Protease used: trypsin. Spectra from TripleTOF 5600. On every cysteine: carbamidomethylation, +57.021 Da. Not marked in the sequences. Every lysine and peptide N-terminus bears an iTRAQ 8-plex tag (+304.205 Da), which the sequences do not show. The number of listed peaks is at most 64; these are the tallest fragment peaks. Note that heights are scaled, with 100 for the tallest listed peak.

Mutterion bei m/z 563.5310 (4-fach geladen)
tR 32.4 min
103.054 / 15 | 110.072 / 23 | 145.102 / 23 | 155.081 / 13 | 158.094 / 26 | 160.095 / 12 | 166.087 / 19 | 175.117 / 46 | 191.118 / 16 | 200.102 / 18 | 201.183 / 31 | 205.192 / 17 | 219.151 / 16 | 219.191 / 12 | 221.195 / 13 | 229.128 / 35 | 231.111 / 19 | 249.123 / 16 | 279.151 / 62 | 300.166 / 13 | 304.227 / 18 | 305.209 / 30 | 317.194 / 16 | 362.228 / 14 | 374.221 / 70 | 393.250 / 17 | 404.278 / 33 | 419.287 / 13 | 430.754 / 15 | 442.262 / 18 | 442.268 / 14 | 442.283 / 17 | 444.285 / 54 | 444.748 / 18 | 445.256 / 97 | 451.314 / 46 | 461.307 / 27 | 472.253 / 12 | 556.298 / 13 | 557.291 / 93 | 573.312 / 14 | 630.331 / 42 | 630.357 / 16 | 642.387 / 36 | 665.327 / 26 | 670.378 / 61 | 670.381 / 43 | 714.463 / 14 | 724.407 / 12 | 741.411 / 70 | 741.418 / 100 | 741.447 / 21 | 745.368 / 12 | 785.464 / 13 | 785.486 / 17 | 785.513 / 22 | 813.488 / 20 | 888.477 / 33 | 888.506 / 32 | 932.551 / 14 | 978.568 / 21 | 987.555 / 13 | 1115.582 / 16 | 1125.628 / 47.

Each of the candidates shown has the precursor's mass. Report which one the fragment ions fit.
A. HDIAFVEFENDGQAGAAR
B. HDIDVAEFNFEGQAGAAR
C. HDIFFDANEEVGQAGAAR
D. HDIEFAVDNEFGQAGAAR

Answer: A
b and y ions matched to peaks: 15 for A, 10 for B, 10 for C and 10 for D.

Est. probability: 99%
Fragment ions:
110.072: immonium H
158.094: y1-17
175.117: y1
200.102: internal QA
229.128: y2-17
279.151: b2^2
300.166: y3-17
317.194: y3
374.221: y4
442.268: b1
444.748: b5^2
445.256: y5
557.291: b2
573.312: y6
630.331: y7
642.387: a3
670.381: b3
741.418: b4
745.368: y8
888.477: b5
987.555: b6